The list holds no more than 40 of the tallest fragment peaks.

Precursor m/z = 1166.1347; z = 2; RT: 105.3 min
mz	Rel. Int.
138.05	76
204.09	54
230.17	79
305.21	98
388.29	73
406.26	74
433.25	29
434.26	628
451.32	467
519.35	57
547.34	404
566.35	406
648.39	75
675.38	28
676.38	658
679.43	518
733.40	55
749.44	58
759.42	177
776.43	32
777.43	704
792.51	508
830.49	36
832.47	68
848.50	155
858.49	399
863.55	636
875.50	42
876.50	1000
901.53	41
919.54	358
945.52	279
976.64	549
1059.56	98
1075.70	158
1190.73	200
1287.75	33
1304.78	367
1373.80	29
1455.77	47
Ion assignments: y1 +K[TMTpro] 451.32, y2 +D 566.35, y3 +L 679.43, y4 +L 792.51, y5 +A 863.55, y6 +L 976.64, y7 +V 1075.70, y8 +D 1190.73, y9 +N 1304.78, y10 +C[Trioxidation] 1455.77, b1 +[TMTpro]-E 434.26, b2 +L 547.34, b3 +E 676.38, b4 +T 777.43, b5 +V 876.50, y9-NH3 1287.75, b4-H2O 759.42, b5-H2O 858.49, a1 406.26, a2 519.35, a3 648.39, a4 749.44, a5 848.50, cleaved tag 305.21
Rank 1: [TMTpro]-ELETVC[Trioxidation]NDVLALLDK[TMTpro]
Chance of being right: 0.90
Other candidates: none in contention
Formula: C88[13C]14H173N19[15N]4O35S
Intensity explained: 86%
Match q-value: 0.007
Source protein: 14-3-3 protein eta (Ywhah, P68511)
Residues: 92-106
Observed mass: 2330.255 Da
Residues whose order the peaks leave open: none

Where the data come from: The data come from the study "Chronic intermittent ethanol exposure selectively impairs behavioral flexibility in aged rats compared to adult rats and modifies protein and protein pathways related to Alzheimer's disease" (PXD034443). Species: Rattus norvegicus. Sample conditions: material: hippocampus; time: young adult (8 weeks old at start); tmt mix: ethanol gavage and water gavage rats; fraction: 20. Protease: trypsin. For these measurements the instrument was Q Exactive HF.